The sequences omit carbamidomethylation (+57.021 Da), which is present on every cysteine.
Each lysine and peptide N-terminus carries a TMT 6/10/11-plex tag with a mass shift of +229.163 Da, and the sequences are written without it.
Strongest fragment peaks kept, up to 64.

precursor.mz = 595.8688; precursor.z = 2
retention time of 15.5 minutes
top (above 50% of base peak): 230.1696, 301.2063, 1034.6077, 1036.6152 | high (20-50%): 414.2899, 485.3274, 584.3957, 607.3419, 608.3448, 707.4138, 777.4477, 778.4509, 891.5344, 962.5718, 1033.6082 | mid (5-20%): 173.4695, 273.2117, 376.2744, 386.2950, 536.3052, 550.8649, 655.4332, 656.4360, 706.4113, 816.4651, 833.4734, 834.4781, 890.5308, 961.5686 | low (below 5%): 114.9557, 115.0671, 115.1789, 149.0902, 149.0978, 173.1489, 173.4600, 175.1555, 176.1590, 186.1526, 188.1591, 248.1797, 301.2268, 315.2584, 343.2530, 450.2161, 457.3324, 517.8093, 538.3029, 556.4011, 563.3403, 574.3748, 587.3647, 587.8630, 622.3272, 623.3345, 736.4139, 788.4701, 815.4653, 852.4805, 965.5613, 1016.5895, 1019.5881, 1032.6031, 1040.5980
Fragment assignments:
  376.2744 y1 +K
  536.3052 y2 +C
  607.3419 y3 +A
  706.4113 y4 +V
  777.4477 y5 +A
  890.5308 y6 +I
  301.2063 b1 +A
  414.2899 b2 +I
  485.3274 b3 +A
  584.3957 b4 +V
  655.4332 b5 +A
  815.4653 b6 +C
  273.2117 a1
  386.2950 a2
  457.3324 a3
  556.4011 a4
  230.1696 cleaved tag
Best candidate: AIAVACK
Confidence in the match: near certain
Precursor error: -2.4 ppm; Share of listed intensity explained: 43%; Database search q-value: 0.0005; Organism: Chaetomium thermophilum; Measured neutral mass: 1189.723 Da; Order taken from the database: none

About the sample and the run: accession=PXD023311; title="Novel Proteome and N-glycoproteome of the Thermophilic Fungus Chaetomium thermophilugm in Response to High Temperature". Species of origin: Thermochaetoides thermophila. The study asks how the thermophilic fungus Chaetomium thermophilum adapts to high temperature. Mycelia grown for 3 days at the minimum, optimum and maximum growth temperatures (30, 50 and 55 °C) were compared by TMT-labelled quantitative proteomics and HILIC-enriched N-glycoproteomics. Sample details: strain: CGMCC 3.17990; material: mycelium; medium: CCM medium; time: 3 days growth; temperature: 30, 50 and 55 °C mixed in one TMT set; fraction: 2. Proteins were cut into peptides with trypsin. Run on Q Exactive Plus, fragmented with HCD.